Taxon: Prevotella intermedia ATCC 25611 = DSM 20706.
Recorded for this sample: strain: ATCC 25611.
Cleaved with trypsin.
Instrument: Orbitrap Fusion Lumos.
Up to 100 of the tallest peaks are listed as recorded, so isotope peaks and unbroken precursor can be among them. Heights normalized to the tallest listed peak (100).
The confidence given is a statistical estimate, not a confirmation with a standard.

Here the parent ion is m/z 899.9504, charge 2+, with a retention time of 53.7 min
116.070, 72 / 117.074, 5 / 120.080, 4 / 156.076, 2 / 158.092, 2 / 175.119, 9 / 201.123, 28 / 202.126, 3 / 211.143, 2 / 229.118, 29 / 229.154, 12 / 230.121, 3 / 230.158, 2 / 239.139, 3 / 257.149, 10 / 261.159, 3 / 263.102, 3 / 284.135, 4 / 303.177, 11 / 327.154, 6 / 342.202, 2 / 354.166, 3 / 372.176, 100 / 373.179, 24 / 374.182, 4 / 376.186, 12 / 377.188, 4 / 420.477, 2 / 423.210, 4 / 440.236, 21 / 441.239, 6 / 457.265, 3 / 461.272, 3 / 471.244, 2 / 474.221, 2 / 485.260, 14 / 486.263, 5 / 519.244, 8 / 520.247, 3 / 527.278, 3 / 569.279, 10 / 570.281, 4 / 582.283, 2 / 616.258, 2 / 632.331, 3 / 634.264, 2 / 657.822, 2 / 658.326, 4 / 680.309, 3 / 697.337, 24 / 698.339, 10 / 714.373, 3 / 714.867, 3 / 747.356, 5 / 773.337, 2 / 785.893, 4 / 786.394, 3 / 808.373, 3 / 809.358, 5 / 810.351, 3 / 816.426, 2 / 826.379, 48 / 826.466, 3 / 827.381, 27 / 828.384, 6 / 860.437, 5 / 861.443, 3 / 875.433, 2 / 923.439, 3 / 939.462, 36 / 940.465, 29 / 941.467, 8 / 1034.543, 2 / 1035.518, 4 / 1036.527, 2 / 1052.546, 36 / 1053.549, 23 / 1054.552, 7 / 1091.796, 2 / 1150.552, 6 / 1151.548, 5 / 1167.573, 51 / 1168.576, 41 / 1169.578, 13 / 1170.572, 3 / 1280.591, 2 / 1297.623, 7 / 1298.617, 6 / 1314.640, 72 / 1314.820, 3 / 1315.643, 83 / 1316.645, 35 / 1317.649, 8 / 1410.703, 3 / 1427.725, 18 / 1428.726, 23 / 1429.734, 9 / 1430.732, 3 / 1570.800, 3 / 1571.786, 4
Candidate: DLE(+14.02)IFDLIEQEHQR - fairly high
Modifications: methylation on E3 | Backbone bonds with an ion: 12 of 13 | Protein: Serine hydroxymethyltransferase (glyA, A0A2G8I1R4) | Measured neutral mass: 1797.886 Da | Stretches of unproven order: D1-L2
Interpreted peaks: 372.176 b3 | 1315.643 y10 iso1 | 1314.640 y10 | 1167.573 y9 | 826.379 y6 | 1168.576 y9 iso1 | 939.462 y7 | 1052.546 y8 | 1316.645 y10 iso2 | 940.465 y7 iso1 | 229.118 b2 | 201.123 a2 | 827.381 y6 iso1 | 697.337 y5 | 373.179 b3 iso1 | 1053.549 y8 iso1 | 1428.726 y11 iso1 | 440.236 y3 | 1427.725 y11 | 485.260 b4 | 1169.578 y9 iso2 | 376.186 IFD internal | 229.154 LE(+14.02)-CO internal | 303.177 y2 | 257.149 LE(+14.02) internal | 569.279 y4 | 698.339 y5 iso1 | 1429.734 y11 iso2 | 175.119 y1 | 519.244 E(+14.02)IFD internal | 1317.649 y10 iso3 | 941.467 y7 iso2 | 1054.552 y8 iso2 | 1297.623 y10-NH3 | 441.239 y3 iso1 | 1298.617 y10-NH3 iso1 | 828.384 y6 iso2 | 1150.552 y9-NH3 | 486.263 b4 iso1 | 809.358 y6-NH3 | 1151.548 y9-NH3 iso1 | 747.356 b6 | 860.437 b7 | 423.210 y3-NH3 | 570.281 y4 iso1 | 1035.518 y8-NH3 | 120.080 F immonium | 785.893 y12²⁺ | 377.188 IFD internal iso1 | 374.182 b3 iso2 | 261.159 IF internal | 808.373 y6-H2O | 354.166 b3-H2O | 1170.572 y9 iso3 | 230.121 b2 iso1 | 714.373 y11²⁺ | 861.443 b7 iso1 | 263.102 FD internal | 520.247 E(+14.02)IFD internal iso1 | 786.394 y12²⁺ iso1 | 1410.703 y11-NH3 | 680.309 y5-NH3 | 239.139 LE(+14.02)-H2O internal | 1430.732 y11 iso3 | 202.126 a2 iso1 | 632.331 b5 | 457.265 a4 | 657.822 y10²⁺ | 1036.527 y8-NH3 iso1 | 158.092 y1-NH3 | 342.202 DLI internal | 1034.543 y8-H2O | 471.244 DLIE internal | 230.158 LE(+14.02)-CO internal iso1